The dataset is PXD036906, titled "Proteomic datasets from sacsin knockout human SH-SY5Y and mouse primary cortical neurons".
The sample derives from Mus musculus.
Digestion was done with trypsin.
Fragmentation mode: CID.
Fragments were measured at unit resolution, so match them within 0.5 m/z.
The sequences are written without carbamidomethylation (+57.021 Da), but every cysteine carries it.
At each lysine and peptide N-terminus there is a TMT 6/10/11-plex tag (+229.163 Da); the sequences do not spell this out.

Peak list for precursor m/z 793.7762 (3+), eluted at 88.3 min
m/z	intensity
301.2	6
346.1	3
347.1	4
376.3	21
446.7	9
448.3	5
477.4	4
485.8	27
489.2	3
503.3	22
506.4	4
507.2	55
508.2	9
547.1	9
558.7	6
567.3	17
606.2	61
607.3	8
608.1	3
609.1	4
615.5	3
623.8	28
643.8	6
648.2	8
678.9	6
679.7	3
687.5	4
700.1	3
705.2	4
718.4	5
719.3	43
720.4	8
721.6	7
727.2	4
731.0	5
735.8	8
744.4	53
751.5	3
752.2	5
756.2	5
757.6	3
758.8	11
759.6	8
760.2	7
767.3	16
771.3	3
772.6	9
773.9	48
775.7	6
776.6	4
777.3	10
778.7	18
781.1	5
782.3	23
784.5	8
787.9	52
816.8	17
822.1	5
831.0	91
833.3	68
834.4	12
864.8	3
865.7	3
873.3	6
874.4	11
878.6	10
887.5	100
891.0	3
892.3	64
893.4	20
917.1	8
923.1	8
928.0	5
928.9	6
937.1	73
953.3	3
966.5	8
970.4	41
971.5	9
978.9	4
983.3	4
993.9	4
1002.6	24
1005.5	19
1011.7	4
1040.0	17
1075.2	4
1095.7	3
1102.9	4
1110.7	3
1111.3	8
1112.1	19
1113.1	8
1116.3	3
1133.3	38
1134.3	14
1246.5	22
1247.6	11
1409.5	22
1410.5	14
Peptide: AFVTEDIQLYHNLVMK
Confidence: confident, 99%
Theoretical neutral mass: 2378.3074 Da | Explained intensity: 71% | Cleavages seen: 13 of 15 | Protein: Selenoprotein M (Selenom, Q8VHC3) | Neutral mass: 2378.307 Da | Order not fixed by the main ion series: Q8-Y10
Matched peaks:
m/z 446.7: b6^2
m/z 485.8: y6^2
m/z 503.3: b7^2
m/z 507.2: y2
m/z 508.2: y2 isotope
m/z 547.1: b3
m/z 567.3: b8^2 or y7^2
m/z 606.2: y3
m/z 607.3: y3 isotope
m/z 623.8: y8^2 or b9^2
m/z 648.2: b4
m/z 705.2: b10^2
m/z 719.3: y4
m/z 720.4: y4 isotope
m/z 744.4: y10^2
m/z 773.9: b11^2
m/z 777.3: b5
m/z 787.9: precursor-18^3
m/z 831.0: b12^2
m/z 833.3: y5
m/z 834.4: y5 isotope
m/z 887.5: b13^2
m/z 892.3: b6
m/z 893.4: b6 isotope
m/z 937.1: b14^2
m/z 966.5: y14^2
m/z 970.4: y6
m/z 971.5: y6 isotope
m/z 1002.6: b15^2
m/z 1040.0: y15^2
m/z 1133.3: y7 or b8
m/z 1246.5: y8 or b9
m/z 1409.5: b10
m/z 1410.5: b10 isotope